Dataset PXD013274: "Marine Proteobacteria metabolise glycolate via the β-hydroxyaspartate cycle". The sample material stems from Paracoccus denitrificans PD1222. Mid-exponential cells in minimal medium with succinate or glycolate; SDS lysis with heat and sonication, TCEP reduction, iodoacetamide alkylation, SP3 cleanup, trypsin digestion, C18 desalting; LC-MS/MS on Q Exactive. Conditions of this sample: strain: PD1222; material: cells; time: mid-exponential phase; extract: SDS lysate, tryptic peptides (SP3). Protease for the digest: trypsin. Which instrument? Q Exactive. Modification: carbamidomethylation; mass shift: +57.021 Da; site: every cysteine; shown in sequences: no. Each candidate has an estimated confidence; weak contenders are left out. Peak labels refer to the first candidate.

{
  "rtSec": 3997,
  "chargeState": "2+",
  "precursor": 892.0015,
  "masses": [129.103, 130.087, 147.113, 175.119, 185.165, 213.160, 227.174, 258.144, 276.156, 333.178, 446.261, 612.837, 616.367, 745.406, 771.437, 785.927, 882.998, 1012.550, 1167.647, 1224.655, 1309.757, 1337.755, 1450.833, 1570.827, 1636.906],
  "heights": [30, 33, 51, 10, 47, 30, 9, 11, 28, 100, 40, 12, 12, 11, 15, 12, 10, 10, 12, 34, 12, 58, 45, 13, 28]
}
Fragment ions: 129.103 (y1-H2O); 130.087 (y1-NH3); 147.113 (y1); 185.165 (a2); 213.160 (b2); 227.174 (internal LI); 258.144 (y2-H2O); 276.156 (y2); 333.178 (y3); 446.261 (y4); 612.837 (b12^2); 616.367 (y6); 745.406 (y7); 771.437 (b7); 785.927 (y15^2); 882.998 (parent-H2O^2); 1167.647 (b11); 1224.655 (b12); 1309.757 (a13); 1337.755 (b13); 1450.833 (b14); 1570.827 (y15); 1636.906 (b16)
Top hit: LVSSEVRPAVEGLIGEK
Confidence in the match: 99%
PTMs: none | Elemental formula: C78H135N21O26 | Mass error: -0.1 ppm | Intensity explained: 97% | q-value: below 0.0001 | Precursor neutral mass: 1781.988 Da | Residues the ladder does not order: L1-V2, S3-R7, P8-V10